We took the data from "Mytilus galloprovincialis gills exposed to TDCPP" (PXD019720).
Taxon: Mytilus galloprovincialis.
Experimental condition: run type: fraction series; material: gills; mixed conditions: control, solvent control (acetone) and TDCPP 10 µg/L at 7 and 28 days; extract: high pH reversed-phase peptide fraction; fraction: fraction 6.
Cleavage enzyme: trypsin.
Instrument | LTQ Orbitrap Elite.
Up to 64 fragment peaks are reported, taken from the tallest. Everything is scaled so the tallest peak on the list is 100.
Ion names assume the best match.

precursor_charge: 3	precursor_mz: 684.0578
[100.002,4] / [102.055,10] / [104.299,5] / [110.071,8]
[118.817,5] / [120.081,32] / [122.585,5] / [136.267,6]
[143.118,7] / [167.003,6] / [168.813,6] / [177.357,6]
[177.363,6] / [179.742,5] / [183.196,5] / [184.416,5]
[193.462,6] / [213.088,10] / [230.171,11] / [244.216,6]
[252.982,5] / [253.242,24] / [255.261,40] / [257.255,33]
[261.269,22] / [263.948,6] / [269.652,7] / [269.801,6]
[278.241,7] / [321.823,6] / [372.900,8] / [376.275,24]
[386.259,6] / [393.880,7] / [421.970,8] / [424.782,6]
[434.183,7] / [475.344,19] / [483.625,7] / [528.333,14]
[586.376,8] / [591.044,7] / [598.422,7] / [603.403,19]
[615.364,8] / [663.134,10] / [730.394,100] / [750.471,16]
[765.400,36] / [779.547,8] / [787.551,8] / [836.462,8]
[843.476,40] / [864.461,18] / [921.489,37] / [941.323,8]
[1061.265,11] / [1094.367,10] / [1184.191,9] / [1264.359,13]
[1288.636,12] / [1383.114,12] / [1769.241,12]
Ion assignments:
376.275 → y1 +K[+229.1629]
475.344 → y2 +V
603.403 → y3 +Q
750.471 → y4 +F
528.333 → b3 +[+229.1629]-ANI
615.364 → b4 +S
730.394 → b5 +D
843.476 → b6 +I
586.376 → y3-NH3
102.055 → imm(E)
120.081 → imm(F)
230.171 → tag ion
Putative IDs: {"[+229.1629]-ANISDILTNEFQVK[+229.1629]": "99%"}
Modified residues: a TMT 6/10/11-plex tag on the N-terminus and a TMT 6/10/11-plex tag on K14
Monoisotopic mass: 2049.1512 Da
Error: +0.2 ppm
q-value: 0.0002
Residues whose order the peaks leave open: A1-I3, L7-E10